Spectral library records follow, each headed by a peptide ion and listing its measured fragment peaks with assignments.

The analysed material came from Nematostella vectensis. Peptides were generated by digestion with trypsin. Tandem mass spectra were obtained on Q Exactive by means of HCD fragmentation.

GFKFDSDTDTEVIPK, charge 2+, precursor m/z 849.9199
120.081 16 imm F
129.103 100 y(1)-H2O
130.087 3 y(1)-NH3
136.076 13
143.118 3
147.113 14 y(1)
159.092 4
173.093 3
175.120 6
177.103 3 a(2)
181.074 5
183.151 3
185.093 3
187.089 3 b(2)-H2O
187.108 4
199.108 5
200.140 7
201.088 5
213.161 3
217.084 3
218.086 4
225.099 4
226.155 13 y(2)-H2O
227.103 11
228.135 5
229.154 4
231.098 6
232.193 2
241.083 6
242.152 3
243.134 5
244.167 99 y(2)
247.104 4
259.093 7
260.108 6
261.093 3
278.115 5
299.173 3
300.158 3
314.136 5
317.146 3
325.189 4
326.173 5
327.172 4
343.160 3
344.183 11
357.251 12 y(3)
371.199 5
374.123 5
385.211 22
391.148 6
397.173 5
426.195 4
456.315 3 y(4)
460.241 4
462.185 3
462.248 4 b(4)-H2O
480.264 13 b(4)
491.248 7
493.218 4
501.250 4
502.180 29
578.281 3
587.268 3
595.290 4 b(5)
615.263 6
624.252 3
641.406 4
659.331 3
761.334 5
762.315 5
774.352 3
789.385 3
828.401 4
828.912 5
832.380 16
863.331 3
915.378 3
934.535 12
935.538 25
1104.544 7 y(10)
1219.569 11 y(11)
1243.513 6 b(11)
1342.589 6 b(12)
1343.596 6 b(12) isotope
1366.637 16 y(12)
1437.662 6 b(13)-H2O
1455.666 21 b(13)
1583.479 4
ID confidence: near certain, 99%

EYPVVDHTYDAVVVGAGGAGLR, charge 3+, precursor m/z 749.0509
157.098 12
159.092 8
163.072 14
169.134 8
171.114 12
171.149 13
175.120 16 y(1)
183.150 12
187.109 7
187.145 4
191.085 7
197.129 10
199.145 10
201.070 8
201.088 21
201.124 16
211.145 17
214.119 58
215.139 7
219.080 13
228.134 8 VGA internal
229.120 14
229.155 32
231.171 12
242.150 6 AGL internal
243.134 4
247.108 4
256.166 12 VVG internal
257.126 6 AGGA internal
258.146 10
265.119 23 a(2)
284.125 13
285.193 10
293.114 7 b(2)
300.135 15
300.157 20
313.188 48
318.149 22
326.172 6
328.193 4
332.127 7
342.242 10
345.226 9 y(3)
359.193 4
361.193 7
369.178 27
372.193 4
387.190 13
389.187 18
399.224 11
412.260 15
431.196 11
443.235 6
468.248 29
473.285 9 y(5)
482.274 45
486.257 11
490.238 8
499.734 8
500.220 29
518.229 32
530.309 40 y(6)
532.240 9
541.300 10
545.306 10
549.271 7
572.280 7
581.342 8
587.350 7
589.301 6
590.306 8
599.286 19
601.343 20 y(7)
617.300 22
645.789 10 b(11)²⁺
646.288 10 b(11)²⁺ isotope
658.366 100 y(8)
660.338 7
671.411 6
686.420 12
757.435 40 y(9)
785.490 9
795.443 7
830.444 13
856.506 20 y(10)
913.541 8
958.514 20
998.458 8
1025.501 4
1069.529 7
1087.547 33
1090.438 6
1097.529 9
1186.616 35
1202.521 9
1219.530 6 b(10)
1272.555 9 b(11)-H2O
1290.567 18 b(11)
1389.635 18 b(12)
1488.709 6 b(13)
ID confidence: near certain, 99%

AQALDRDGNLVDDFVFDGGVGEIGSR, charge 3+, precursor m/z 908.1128
199.181 3
200.104 31 b(2)
200.141 6 NL-CO internal
201.124 9
213.088 9
217.083 3
219.151 11 FV-CO internal
227.176 7
228.136 9 NL internal
235.109 4 DF-CO internal
243.135 3 EI internal
247.146 3 FV internal
254.150 3
262.152 3 y(2)
263.104 12 DF internal
271.140 17 b(3)
314.208 9
319.174 24 y(3)
329.148 3 DGGV internal
330.130 11 VDD internal
341.220 10
355.235 4
362.174 7 DFV internal
367.235 3
378.132 10 DDF internal
384.227 3 b(4)
385.246 8
397.247 8
432.259 21 y(4)
449.211 3
471.223 5 b(9)²⁺
477.203 7 VDDF internal
491.177 7
498.259 3
508.190 6
513.772 7
519.260 3 b(10)-NH3²⁺
527.770 14 b(10)²⁺
547.271 3 y(11)²⁺
561.300 9 y(5)
563.306 6
577.306 3 b(11)²⁺
613.374 6
618.323 68 y(6)
626.315 3
634.813 8 b(12)²⁺
655.354 3 b(6)
675.299 3
690.351 3
692.334 24 b(13)²⁺
717.395 13 y(7)
725.385 7
744.464 6
751.869 10
765.866 7 b(14)²⁺
766.367 8 b(14)²⁺ isotope
770.386 4 b(7)
774.417 20 y(8)
790.326 6
816.931 18
827.452 7
831.436 65 y(9)
855.435 3
889.403 3
941.447 13 b(9)
946.463 59 y(10)
948.479 3
958.560 6
1000.431 4
1026.535 4 a(10)
1054.531 22 b(10)
1069.531 3
1071.646 3
1075.527 8 y(11)-H2O
1076.516 2 y(11)-NH3
1093.531 100 y(11)
1113.517 6
1123.394 8
1125.371 5
1125.602 3 a(11)
1153.608 16 b(11)
1184.564 13
1192.595 20 y(12)
1262.619 3
1268.630 6 b(12)
1318.696 14
1339.654 3
1340.674 2
1361.694 3
1366.622 2 b(13)-NH3
1383.658 20 b(13)
1385.675 3
1389.728 3
1455.668 3
1530.724 15 b(14)
1531.757 5
1532.741 3
1569.716 9 y(15)
1572.761 3
1629.787 8 b(15)
ID confidence: near certain, 99%

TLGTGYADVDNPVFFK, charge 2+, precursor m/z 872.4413
120.081 16 imm F
129.103 15 y(1)-H2O
130.050 5
130.087 6 y(1)-NH3
131.082 4 GT-CO internal
136.076 32 imm Y
141.066 2 GT-H2O internal
143.118 4 LG-CO internal
147.077 11
147.113 15 y(1)
159.077 8 GT internal
159.092 9
169.134 5
171.113 3 LG internal
187.145 100 a(2)
193.098 7 GY-CO internal
197.129 6 b(2)-H2O
198.088 6 GTG-H2O internal
201.124 5
211.145 4
215.140 41 b(2)
216.099 4 GTG internal
221.092 4 GY internal
229.119 2
229.156 16
243.134 2
254.151 6 b(3)-H2O
257.125 4
258.124 4
258.160 4
272.161 17 b(3)
286.155 9
294.182 19 y(2)
299.137 4
304.131 2
310.141 5
311.172 4 NPV internal
315.145 2
327.205 4
333.157 4
340.164 6
351.167 9
355.198 4 b(4)-H2O
358.172 4
372.169 8
373.210 4 b(4)
382.210 6
384.225 4
394.211 5
403.237 7
412.220 9 b(5)-H2O
414.214 4
415.210 4
425.253 4
432.190 5
441.252 24 y(3)
443.206 13
443.262 7
453.248 41
471.252 20
510.270 2
511.267 4
514.280 4
526.244 8
542.274 16
544.256 5
547.218 4
556.290 5
565.302 4
575.284 9 b(6)-H2O
594.307 4
611.332 5
612.318 2
625.315 8
629.343 14
637.373 27 y(5)
639.326 42
643.319 5
646.305 5
657.337 24
659.353 8
667.355 4
685.350 5
711.384 4
728.411 7
738.396 29
751.419 17 y(6)
756.407 26
756.857 3 y(14)-NH3²⁺
855.455 4
866.444 20 y(7)
965.515 13 y(8)
1080.540 27 y(9)
1151.579 43 y(10)
1314.645 14 y(11)
1371.667 22 y(12)
1472.706 4 y(13)
1473.709 5 y(13) isotope
1529.729 19 y(14)
1531.721 7
ID confidence: near certain, 99%